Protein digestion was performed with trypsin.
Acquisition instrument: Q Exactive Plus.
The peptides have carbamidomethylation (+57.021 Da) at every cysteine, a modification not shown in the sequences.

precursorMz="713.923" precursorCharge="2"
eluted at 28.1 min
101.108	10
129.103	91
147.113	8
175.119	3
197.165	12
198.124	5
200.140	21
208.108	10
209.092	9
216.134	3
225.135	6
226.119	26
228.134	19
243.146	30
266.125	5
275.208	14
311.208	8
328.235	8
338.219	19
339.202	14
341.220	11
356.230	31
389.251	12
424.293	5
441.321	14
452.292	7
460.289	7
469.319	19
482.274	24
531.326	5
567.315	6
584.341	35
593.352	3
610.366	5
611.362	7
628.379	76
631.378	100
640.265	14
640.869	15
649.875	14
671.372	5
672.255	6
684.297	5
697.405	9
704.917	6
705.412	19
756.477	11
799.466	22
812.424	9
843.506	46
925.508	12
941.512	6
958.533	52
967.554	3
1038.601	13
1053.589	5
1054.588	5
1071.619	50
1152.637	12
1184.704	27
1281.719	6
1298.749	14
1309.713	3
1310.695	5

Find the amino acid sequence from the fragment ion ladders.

The uncharged mass of the precursor at m/z 713.923 (2+) is 1425.831 Da.

y-ion ladder, read starting at the C-terminus, from H2O plus a proton (19.018):
y1 147.113: +128.095 = K
y2 275.208: +128.095 = K
y3 389.251: +114.043 = N
y4 460.289: +71.038 = A
y5 531.326: +71.037 = A
y6 628.379: +97.053 = P
y7 756.477: +128.098 = K
y8 843.506: +87.029 = S
y9 958.533: +115.027 = D
y10 1071.619: +113.086 = L/I
y11 1184.704: +113.085 = L/I
y12 1298.749: +114.045 = N
Beyond the last y ion, up to the whole peptide (MH+): 128.09 = K

b series (read from the N-terminus; start 1.007, a proton):
b2 243.146: +242.139 = a gap that could be E + L/I, or K + N
b3 356.230: +113.084 = L/I
b4 469.319: +113.089 = L/I
b5 584.341: +115.022 = D
b6 671.372: +87.031 = S
b7 799.466: +128.094 = K
b9 967.554: +168.088 = a gap that could be A + P
b10 1038.601: +71.047 = A
b11 1152.637: +114.036 = N
Gap between the last b ion and the whole peptide (MH+, less water): 256.19 = maybe K + K

With a calculated mass of 1425.830 Da, KNILDSKPAANKK is the matched peptide. The ladders do not distinguish L from I.

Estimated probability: 99%
Identified fragments:
a1: 101.11
y1-18: 129.10
y1: 147.11
internal SK-18: 198.12
internal NI-28: 200.14
internal SK: 216.13
b2-18: 225.14
b2-17: 226.12
internal NI: 228.13
b2: 243.15
y2: 275.21
a3: 328.24
b3-18: 338.22
b3-17: 339.20
internal NIL: 341.22
b3: 356.23
y3: 389.25
a4: 441.32
b4-17: 452.29
y4: 460.29
b4: 469.32
internal PAANK: 482.27
y5: 531.33
b5-17: 567.32
b5: 584.34
y6: 628.38
b12^2: 640.87
y12^2: 649.88
b6: 671.37
precursor-18^2: 704.92
precursor-17^2: 705.41
y7: 756.48
b7: 799.47
y8: 843.51
y9-17: 941.51
y9: 958.53
b9: 967.55
b10: 1038.60
y10-17: 1054.59
y10: 1071.62
b11: 1152.64
y11: 1184.70
y12-17: 1281.72
y12: 1298.75